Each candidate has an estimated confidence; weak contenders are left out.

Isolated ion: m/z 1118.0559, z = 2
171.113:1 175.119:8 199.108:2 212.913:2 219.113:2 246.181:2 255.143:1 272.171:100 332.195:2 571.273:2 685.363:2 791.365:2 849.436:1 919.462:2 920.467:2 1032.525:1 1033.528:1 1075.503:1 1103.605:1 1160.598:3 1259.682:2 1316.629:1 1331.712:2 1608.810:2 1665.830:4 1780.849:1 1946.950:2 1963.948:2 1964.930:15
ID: TPEKDGYNAVQIAYGQIDPR (probable, 90%)
Modified residues: none; Chemical formula: C98H151N27O33; Precursor error: +0.2 ppm; Share of listed intensity explained: 78%; Bonds covered: 9 of 19
Peak assignments:
| m/z | ion |
|---|---|
| 175.119 | y1 |
| 272.171 | y2 |
| 685.363 | y6 |
| 919.462 | y8 |
| 1160.598 | y10 |
| 1259.682 | y11 |
| 199.108 | b2 |
| 571.273 | b5 |
| 791.365 | b7 |
| 1075.503 | b10 |
| 1316.629 | b12 |
| 1963.948 | b18 |
| 255.143 | y2-NH3 |
| 171.113 | a2 |
| 920.467 | y8 13C |

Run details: In terms of species, the sample is from Microbacterium sp. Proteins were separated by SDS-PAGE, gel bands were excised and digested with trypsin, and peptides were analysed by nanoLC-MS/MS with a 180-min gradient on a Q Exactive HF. Digestion of the proteins employed trypsin. The mass spectrometer was Q Exactive HF.